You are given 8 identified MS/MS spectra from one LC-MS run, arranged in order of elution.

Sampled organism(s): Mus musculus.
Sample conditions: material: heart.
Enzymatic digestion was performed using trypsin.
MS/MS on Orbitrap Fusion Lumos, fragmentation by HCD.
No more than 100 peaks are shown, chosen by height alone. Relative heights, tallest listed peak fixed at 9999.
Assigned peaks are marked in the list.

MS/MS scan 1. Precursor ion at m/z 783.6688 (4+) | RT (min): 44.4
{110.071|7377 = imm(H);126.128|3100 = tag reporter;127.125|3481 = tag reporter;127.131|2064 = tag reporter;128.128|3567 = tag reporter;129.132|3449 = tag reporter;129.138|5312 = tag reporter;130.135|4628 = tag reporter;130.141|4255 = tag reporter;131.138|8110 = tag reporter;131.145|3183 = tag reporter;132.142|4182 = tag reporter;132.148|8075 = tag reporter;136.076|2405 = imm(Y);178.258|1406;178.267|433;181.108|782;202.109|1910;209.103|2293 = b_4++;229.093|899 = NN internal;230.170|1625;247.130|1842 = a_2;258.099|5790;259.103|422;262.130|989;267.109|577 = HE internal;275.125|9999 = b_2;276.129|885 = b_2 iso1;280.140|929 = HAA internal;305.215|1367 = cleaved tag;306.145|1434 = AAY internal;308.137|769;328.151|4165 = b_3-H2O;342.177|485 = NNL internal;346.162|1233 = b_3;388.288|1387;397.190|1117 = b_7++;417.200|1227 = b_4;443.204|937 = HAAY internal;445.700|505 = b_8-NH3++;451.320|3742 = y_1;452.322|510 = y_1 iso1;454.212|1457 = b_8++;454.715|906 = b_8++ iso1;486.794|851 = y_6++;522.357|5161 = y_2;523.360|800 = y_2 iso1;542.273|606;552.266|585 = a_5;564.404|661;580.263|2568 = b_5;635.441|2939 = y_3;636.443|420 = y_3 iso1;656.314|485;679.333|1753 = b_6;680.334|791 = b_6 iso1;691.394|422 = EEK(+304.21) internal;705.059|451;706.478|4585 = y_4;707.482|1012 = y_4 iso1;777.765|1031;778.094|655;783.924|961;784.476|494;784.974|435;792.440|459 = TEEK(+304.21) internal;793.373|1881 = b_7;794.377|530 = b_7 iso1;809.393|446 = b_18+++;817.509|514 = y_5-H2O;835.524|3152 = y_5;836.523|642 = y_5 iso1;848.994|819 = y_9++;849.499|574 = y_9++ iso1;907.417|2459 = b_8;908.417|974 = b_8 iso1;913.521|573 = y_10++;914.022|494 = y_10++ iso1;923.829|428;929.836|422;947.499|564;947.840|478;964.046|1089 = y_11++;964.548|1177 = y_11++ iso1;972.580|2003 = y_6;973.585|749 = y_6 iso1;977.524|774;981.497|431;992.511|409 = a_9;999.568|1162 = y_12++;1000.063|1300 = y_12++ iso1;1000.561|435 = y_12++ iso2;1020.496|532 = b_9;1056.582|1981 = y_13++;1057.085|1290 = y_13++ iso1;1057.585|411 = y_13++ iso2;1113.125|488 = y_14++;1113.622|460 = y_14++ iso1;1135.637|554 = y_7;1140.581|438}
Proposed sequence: HHAAYVNNLNATEEK(+304.21)YHEALAK(+304.21) - 99%
Chemical formula: C127[13C]14H217N35[15N]4O41 | Bonds covered: 19 of 21

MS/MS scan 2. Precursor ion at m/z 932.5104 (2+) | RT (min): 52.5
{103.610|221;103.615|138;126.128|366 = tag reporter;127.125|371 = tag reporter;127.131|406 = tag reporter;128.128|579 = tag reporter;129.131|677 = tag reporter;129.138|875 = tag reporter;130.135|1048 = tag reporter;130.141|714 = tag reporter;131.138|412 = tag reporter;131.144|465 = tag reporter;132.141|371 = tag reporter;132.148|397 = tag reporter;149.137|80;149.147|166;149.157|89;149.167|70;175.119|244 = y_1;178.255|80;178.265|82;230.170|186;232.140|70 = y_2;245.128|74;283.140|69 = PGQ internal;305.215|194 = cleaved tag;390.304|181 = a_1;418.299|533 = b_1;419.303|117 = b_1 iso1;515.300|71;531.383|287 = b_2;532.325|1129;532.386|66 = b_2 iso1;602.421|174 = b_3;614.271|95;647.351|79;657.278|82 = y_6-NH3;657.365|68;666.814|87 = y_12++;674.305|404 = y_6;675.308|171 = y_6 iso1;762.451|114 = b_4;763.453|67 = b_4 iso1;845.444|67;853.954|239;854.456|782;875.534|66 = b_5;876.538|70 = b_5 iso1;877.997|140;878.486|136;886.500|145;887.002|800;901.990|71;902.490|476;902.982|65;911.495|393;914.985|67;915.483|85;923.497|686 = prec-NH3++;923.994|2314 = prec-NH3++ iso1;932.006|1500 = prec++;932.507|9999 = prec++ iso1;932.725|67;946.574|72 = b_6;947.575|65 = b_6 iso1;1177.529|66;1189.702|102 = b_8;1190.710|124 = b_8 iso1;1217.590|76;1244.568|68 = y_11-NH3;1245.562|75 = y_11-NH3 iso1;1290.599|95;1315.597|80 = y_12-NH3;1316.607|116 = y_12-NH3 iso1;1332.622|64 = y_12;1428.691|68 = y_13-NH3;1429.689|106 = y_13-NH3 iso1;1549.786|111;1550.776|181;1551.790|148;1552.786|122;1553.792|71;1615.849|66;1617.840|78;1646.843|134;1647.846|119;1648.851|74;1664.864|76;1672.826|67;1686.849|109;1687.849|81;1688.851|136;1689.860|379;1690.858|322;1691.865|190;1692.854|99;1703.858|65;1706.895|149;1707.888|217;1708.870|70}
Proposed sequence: (+304.21)-LLAC(+57.02)IASRPGQC(+57.02)GR at M+1 - 99%
Chemical formula: C71[13C]7H136N24[15N]2O22S2 | Bonds covered: 9 of 13

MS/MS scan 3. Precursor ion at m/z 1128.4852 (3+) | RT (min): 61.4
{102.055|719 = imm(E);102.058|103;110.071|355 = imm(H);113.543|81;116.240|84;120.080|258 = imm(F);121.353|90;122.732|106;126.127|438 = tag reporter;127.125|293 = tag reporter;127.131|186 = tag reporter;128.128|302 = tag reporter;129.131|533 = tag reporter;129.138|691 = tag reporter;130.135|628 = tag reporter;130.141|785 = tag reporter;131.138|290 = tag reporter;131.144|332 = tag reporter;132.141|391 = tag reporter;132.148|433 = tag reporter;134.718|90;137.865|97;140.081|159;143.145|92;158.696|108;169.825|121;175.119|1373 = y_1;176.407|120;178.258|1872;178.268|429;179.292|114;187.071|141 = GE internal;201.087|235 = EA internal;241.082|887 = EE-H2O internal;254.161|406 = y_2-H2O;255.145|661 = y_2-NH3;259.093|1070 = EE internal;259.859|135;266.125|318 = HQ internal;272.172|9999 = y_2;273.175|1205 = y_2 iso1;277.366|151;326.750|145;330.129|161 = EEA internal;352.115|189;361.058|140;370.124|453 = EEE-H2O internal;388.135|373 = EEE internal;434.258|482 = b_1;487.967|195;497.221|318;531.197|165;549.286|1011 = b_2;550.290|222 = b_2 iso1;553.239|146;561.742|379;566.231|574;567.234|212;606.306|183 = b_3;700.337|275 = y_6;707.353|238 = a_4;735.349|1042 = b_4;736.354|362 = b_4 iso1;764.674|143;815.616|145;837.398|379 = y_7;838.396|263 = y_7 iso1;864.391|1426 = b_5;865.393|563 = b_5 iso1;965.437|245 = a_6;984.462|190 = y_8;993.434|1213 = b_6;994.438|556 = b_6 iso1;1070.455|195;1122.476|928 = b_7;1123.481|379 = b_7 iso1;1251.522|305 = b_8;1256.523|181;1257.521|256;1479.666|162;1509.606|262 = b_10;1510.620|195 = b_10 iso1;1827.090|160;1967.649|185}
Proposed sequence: (+304.21)-EN(+0.98)GEEEEEEEAEFGEEDLFHQQGDPR - 99%
Chemical formula: C135[13C]7H204N34[15N]2O60 | Bonds covered: 14 of 25

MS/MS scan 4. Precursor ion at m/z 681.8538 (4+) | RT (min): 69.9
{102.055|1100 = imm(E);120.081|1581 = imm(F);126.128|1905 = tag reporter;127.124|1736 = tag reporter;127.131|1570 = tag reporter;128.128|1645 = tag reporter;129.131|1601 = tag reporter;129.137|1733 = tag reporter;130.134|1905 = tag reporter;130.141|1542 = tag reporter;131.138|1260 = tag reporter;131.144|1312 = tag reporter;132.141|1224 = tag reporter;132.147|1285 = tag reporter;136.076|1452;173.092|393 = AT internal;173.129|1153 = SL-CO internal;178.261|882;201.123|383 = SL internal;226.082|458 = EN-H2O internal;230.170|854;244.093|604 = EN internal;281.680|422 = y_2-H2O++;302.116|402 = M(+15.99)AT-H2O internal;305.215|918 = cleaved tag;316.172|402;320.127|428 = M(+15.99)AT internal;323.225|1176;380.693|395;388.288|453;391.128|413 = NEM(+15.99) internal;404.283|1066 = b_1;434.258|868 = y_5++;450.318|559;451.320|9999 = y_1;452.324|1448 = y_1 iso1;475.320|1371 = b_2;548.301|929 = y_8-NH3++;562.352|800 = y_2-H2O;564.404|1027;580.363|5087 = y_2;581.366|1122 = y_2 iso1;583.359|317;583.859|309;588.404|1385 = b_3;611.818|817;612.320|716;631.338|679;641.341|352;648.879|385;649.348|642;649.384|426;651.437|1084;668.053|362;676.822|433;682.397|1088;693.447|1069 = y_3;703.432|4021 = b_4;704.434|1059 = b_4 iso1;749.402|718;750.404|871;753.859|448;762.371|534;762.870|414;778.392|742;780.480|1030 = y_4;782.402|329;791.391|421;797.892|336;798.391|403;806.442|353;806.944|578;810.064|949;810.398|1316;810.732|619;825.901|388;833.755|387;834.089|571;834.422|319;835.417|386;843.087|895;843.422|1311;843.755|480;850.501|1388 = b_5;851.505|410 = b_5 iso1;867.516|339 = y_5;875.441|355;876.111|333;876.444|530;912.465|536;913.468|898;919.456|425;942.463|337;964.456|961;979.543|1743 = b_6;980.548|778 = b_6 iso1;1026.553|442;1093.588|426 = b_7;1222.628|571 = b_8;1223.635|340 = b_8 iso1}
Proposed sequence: (+304.21)-VALDFENEM(+15.99)ATAASSSSLEK(+304.21) - 99%
Chemical formula: C104[13C]14H192N24[15N]4O42S | Bonds covered: 13 of 19

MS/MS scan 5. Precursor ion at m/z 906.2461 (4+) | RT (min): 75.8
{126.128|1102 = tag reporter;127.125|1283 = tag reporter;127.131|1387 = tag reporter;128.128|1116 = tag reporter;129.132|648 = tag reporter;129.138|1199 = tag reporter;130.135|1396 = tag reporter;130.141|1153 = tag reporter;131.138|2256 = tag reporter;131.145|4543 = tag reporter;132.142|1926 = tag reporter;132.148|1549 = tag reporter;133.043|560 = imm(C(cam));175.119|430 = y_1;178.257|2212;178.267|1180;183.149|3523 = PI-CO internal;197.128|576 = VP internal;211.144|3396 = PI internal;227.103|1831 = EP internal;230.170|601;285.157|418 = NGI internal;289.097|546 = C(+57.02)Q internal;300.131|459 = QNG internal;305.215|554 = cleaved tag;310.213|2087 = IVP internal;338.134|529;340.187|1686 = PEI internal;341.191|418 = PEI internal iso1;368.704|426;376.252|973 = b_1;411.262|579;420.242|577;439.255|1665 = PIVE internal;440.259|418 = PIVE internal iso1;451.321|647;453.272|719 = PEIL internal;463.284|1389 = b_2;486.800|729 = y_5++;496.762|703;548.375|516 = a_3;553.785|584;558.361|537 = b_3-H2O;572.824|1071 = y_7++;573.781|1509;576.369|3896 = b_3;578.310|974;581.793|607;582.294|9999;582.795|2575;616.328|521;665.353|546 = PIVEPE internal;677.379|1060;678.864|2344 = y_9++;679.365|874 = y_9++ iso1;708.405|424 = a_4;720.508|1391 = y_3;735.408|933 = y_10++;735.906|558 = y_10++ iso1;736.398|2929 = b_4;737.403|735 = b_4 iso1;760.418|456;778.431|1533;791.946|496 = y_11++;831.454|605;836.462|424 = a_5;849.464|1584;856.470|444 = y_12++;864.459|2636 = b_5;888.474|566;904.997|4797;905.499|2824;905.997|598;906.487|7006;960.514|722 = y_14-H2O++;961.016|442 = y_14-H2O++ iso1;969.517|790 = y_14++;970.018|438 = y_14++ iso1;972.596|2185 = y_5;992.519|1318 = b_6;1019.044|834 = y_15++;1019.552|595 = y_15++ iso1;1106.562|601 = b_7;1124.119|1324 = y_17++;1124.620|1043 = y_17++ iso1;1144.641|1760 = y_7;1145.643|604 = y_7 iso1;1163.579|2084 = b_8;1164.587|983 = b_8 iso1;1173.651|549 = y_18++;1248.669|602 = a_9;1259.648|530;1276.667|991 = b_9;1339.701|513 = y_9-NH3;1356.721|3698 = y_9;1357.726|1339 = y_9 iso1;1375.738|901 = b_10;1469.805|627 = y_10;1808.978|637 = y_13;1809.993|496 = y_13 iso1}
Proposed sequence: (+304.21)-ASIC(+57.02)QQNGIVPIVEPEILPDGDHDLK(+304.21)R - 99%
Chemical formula: C146[13C]14H263N39[15N]4O49S | Bonds covered: 21 of 26

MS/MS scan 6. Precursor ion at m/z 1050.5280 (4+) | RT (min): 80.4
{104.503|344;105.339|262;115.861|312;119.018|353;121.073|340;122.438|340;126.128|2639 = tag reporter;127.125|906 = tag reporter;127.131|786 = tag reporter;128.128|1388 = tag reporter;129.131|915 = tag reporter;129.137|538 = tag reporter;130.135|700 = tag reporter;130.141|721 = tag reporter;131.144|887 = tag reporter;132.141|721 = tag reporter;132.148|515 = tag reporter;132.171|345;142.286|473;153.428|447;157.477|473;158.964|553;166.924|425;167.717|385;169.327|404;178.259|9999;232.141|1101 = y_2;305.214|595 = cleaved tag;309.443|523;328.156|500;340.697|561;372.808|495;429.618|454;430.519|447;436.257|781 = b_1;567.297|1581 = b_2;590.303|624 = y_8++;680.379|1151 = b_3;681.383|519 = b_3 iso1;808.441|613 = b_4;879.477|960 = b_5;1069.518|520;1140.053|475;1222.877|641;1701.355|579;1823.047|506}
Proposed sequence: (+304.21)-MMLQATGETITEDDIEELM(+15.99)K(+304.21)DGDK(+304.21)NNDGR at M+1 - 90%
Chemical formula: C155[13C]21H292N40[15N]6O64S3 | Bonds covered: 7 of 28

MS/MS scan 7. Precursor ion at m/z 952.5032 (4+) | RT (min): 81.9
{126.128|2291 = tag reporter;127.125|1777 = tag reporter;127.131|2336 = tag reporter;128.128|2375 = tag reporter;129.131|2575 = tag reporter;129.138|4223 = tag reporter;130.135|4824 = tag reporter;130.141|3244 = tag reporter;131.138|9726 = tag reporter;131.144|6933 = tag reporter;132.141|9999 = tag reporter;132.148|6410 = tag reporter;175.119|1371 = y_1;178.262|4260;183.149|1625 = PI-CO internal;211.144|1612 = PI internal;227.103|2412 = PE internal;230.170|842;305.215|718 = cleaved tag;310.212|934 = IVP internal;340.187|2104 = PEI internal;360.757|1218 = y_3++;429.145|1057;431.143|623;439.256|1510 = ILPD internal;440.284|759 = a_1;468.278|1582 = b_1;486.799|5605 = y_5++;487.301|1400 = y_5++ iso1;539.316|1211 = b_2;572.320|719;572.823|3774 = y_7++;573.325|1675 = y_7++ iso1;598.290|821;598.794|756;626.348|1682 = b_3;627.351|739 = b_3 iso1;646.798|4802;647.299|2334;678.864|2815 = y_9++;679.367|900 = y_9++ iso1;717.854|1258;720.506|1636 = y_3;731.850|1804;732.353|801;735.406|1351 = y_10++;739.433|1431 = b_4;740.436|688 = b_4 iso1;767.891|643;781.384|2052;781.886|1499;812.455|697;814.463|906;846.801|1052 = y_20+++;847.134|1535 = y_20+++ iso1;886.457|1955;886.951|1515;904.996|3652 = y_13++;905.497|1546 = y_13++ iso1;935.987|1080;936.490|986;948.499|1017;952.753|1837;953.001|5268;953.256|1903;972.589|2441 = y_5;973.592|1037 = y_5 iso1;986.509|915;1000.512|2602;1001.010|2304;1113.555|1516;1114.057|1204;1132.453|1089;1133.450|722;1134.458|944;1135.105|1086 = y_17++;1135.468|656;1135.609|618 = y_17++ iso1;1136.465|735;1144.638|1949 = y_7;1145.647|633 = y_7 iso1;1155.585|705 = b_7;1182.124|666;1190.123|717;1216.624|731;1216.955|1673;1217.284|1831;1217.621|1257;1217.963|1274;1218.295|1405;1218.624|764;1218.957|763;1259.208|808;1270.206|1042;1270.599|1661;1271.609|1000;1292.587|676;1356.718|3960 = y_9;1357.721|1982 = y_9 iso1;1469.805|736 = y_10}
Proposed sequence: (+304.21)-YASIC(+57.02)QQNGIVPIVEPEILPDGDHDLK(+304.21)R with a sodium ion in place of a proton (+21.982 Da) (unlocalised) - 90%

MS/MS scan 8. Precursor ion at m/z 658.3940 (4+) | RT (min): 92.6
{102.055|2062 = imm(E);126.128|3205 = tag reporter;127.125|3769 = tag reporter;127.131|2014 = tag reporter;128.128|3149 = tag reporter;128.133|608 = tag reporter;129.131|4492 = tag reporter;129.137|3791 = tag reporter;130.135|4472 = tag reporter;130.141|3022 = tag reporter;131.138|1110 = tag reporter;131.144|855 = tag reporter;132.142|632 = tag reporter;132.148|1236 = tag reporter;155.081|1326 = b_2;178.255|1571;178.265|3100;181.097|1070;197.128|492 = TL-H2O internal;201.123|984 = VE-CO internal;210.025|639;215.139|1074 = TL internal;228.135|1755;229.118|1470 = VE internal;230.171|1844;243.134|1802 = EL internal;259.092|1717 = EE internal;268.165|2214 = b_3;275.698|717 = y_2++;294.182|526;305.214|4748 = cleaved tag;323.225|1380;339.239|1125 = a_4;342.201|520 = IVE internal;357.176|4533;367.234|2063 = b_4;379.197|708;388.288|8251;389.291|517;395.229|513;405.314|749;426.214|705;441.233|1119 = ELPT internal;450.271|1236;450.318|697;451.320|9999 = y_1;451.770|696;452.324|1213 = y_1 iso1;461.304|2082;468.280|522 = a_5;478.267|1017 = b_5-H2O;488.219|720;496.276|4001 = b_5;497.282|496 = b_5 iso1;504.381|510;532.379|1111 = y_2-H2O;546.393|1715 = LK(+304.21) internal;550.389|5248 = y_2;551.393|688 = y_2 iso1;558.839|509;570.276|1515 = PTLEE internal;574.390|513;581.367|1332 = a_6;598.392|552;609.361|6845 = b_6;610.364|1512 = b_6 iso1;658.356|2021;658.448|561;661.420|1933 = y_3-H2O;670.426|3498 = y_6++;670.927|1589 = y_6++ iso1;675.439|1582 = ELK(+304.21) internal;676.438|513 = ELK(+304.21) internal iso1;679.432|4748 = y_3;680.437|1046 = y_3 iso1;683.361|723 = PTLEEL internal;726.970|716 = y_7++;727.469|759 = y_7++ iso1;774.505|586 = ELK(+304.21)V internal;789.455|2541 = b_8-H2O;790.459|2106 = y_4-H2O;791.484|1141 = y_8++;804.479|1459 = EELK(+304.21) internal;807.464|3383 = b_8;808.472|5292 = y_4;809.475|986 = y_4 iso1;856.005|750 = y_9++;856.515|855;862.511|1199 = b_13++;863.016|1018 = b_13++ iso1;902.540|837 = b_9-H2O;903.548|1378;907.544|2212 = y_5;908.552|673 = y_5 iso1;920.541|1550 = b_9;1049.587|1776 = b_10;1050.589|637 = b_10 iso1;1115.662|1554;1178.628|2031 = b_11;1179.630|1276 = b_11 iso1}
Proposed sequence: PGIVELPTLEELK(+304.21)VEEVK(+304.21) - 99%
Chemical formula: C108[13C]14H206N22[15N]4O36 | Bonds covered: 15 of 17